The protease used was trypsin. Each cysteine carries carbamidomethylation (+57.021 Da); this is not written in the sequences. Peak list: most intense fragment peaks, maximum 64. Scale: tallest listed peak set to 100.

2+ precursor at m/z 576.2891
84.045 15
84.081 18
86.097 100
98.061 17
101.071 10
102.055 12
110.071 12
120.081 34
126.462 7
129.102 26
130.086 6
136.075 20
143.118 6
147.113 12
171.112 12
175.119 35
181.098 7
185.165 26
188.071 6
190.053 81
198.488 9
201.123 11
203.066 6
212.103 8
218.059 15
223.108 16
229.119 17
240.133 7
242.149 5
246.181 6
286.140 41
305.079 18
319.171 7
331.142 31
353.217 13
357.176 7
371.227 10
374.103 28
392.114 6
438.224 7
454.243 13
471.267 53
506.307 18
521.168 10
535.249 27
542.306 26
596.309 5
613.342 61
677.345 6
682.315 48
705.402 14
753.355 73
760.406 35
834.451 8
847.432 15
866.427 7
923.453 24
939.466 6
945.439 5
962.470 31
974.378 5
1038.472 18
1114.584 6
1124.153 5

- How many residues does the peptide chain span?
  Its length is 11 residues.

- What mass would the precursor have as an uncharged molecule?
  Result 1150.564 Da; calc: (m/z − 1.00728) × 2.

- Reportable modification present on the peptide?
  No, nothing to report.

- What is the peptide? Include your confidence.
  LDGLAFSESGR [confident]

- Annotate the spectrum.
  E-H2O immonium	84.05
L/I immonium	86.10
E immonium	102.06
F immonium	120.08
y1	175.12
a2	201.12
b2	229.12
int. GLA	242.15
b3	286.14
y3	319.17
int. DGLA	357.18
y5	535.25
y6	682.32
y7	753.36
y8	866.43
y9	923.45
y10	1038.47

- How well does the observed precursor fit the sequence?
  Referenced to the computed m/z of 576.2882, the error is +1.6 ppm.

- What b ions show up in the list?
  b2 and b3.